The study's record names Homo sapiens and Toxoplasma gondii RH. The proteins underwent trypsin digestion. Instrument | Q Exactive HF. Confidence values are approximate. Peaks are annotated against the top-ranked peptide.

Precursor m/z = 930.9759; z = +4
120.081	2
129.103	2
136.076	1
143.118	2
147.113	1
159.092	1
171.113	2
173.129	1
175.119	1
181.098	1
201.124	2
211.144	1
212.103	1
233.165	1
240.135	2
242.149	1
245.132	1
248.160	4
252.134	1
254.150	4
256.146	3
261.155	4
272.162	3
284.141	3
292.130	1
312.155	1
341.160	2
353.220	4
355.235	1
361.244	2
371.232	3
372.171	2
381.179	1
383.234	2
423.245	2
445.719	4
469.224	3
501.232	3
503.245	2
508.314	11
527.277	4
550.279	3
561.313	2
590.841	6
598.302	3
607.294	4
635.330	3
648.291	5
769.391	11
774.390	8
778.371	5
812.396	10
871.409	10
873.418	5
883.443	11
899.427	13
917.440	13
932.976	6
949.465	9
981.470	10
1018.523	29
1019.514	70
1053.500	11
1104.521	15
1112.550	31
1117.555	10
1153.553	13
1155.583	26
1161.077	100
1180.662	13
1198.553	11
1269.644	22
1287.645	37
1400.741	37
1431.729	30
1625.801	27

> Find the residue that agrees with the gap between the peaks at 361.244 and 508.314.
Subtraction gives 147.070, which matches the residue mass of phenylalanine (F) (147.068).

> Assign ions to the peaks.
[(147.11, "y1+"), (248.16, "y2+"), (361.24, "y3+"), (508.31, "y4+"), (1155.58, "y10+"), (1431.73, "y12+"), (1625.80, "y13+"), (1019.51, "y18++"), (1112.55, "y19++"), (1161.08, "y20++"), (774.39, "y20+++"), (1117.56, "y29+++"), (171.11, "b2+"), (272.16, "b3+"), (371.23, "b4+"), (1018.52, "b9+"), (1287.65, "b12+"), (1400.74, "b13+"), (981.47, "b26+++"), (129.10, "y1-H2O+"), (254.15, "b3-H2O+"), (353.22, "b4-H2O+"), (1269.64, "b12-H2O+"), (635.33, "b12-H2O++"), (143.12, "a2+"), (173.13, "internal VT-CO"), (201.12, "internal VT"), (211.14, "internal IP"), (256.15, "internal PW-CO"), (284.14, "internal PW"), (341.16, "internal PWG"), (372.17, "internal WGQ"), (469.22, "internal PWGQ"), (501.23, "internal NEKE"), (120.08, "Imm-F"), (136.08, "Imm-Y"), (159.09, "Imm-W")]

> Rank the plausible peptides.
AVTVFNEKEPTAIPWGQAGVH[Carbamidomethyl]YIC[Carbamidomethyl]ESTGIFLTK (good, 90%)

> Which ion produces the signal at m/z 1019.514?
The peak at m/z 1019.514 belongs to y18++, i.e. the last 18 residues (GQAGVHYICESTGIFLTK), charge 2+.